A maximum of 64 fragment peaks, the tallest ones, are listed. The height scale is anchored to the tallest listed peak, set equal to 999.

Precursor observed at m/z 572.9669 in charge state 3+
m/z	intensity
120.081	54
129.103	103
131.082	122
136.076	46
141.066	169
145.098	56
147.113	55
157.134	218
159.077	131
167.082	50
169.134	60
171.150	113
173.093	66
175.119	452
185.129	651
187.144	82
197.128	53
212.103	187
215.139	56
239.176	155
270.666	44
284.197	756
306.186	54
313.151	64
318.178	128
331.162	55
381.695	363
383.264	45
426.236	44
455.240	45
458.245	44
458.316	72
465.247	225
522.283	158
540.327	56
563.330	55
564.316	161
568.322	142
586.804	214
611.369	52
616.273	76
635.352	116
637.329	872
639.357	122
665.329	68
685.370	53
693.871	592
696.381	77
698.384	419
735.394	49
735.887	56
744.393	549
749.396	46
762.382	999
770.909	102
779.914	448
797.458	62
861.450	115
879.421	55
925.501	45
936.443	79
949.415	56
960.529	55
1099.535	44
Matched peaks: {"y(11) 2+": 637.329, "y(12) 2+": 693.871, "y(13) 2+": 744.393, "y(1)": 175.119, "y(14) 2+": 779.914, "y(10) 2+": 586.804, "b(3)-H2O": 212.103, "b(2)-H2O": 141.066, "y(9) 2+": 522.283, "b(2)": 159.077, "a(2)": 131.082, "y(14)-H2O 2+": 770.909, "TL-CO internal": 187.144, "TA internal": 173.093, "b(4)-H2O": 313.151, "TA-CO internal": 145.098, "TL internal": 215.139, "y(13)-NH3 2+": 735.887, "b(4)": 331.162, "TL-H2O internal": 197.128, "y(13)-H2O 2+": 735.394, "b(5)-H2O": 426.236}
Best hit: GTATLTEQGGRELIDR
ID confidence: high
Molecular formula: C70H121N23O27 | Calculated mass: 1715.8802 Da | Mass error: -0.8 ppm | Matched intensity: 42% | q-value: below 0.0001 | Protein: Pyridoxamine 5'-phosphate oxidase N-terminal domain-containing protein (FRAAL6522, Q0RBN9) | Position in protein: 74-89 | Species: Frankia alni | Precursor neutral mass: 1715.879 Da | Order not shown by the fragments: G1-T2, Q8-D15

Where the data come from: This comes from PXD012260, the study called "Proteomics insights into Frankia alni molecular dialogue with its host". The sample was prepared from Frankia alni ACN14a. Experimental condition: strain: ACN14a. Proteins were cut into peptides with trypsin. Instrument = Q Exactive.